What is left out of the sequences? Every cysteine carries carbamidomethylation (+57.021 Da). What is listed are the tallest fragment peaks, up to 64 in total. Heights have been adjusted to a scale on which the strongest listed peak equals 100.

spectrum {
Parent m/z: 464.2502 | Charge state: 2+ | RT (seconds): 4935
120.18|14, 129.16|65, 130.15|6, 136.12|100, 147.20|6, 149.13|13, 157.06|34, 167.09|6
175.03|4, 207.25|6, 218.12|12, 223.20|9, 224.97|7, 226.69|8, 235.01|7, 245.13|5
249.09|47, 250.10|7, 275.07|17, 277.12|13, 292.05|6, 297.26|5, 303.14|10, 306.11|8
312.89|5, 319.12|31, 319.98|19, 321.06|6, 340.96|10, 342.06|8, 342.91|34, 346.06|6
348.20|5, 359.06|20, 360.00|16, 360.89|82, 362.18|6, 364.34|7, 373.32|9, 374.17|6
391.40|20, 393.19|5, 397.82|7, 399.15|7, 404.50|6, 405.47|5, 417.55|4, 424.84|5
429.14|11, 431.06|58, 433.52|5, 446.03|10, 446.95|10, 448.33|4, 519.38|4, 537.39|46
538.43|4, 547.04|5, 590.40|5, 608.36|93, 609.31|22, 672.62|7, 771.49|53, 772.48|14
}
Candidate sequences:
* (+43.01)-LYAAFTAK	0.80
* something unlisted	0.20
Marked peaks:
mz,ion
147.20,y1
218.12,y2
319.12,y3
537.39,y5
608.36,y6
771.49,y7
157.06,b1
391.40,b3
448.33,y4-H2O
519.38,y5-H2O
590.40,y6-H2O
373.32,b3-H2O
129.16,a1
292.05,a2
120.18,immonium F
136.12,immonium Y
538.43,y5+i
772.48,y7+i

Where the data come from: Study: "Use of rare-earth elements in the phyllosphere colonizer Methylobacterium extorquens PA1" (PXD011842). The specimen is from Methylorubrum extorquens PA1. The proteins underwent trypsin digestion. MS/MS on Orbitrap Fusion, fragmentation by HCD. Low-resolution MS/MS; allow 0.5 m/z on fragment masses.